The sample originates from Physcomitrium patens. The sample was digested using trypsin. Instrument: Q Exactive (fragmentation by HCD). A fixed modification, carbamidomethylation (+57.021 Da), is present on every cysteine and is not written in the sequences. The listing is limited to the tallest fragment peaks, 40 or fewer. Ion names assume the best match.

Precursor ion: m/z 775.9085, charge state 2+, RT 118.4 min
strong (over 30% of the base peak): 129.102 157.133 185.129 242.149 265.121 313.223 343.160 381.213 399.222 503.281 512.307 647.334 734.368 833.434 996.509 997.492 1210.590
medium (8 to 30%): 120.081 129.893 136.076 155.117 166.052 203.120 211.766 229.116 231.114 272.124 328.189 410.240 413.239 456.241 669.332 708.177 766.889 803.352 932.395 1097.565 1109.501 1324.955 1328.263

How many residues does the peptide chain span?
It has 16 residues.

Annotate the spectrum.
{"y(5)": 503.281, "y(7)": 647.334, "y(8)": 734.368, "y(9)": 833.434, "y(12)": 1210.590, "b(2)": 185.129, "b(3)": 242.149, "b(5)": 456.241, "y(1)-H2O": 129.102, "a(2)": 157.133, "internal-GVD": 272.124, "internal-AGVD": 343.160, "Y immonium": 136.076}

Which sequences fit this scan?
LAGVDVYVSGSPTASK, 0.99

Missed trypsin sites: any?
No missed cleavages.

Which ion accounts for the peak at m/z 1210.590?
m/z 1210.590 is assigned as y(12), that is, the last 12 residues (DVYVSGSPTASK), charge 1+.

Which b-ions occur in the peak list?
b2, b3 and b5.

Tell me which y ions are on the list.
y5, y7, y8, y9 and y12.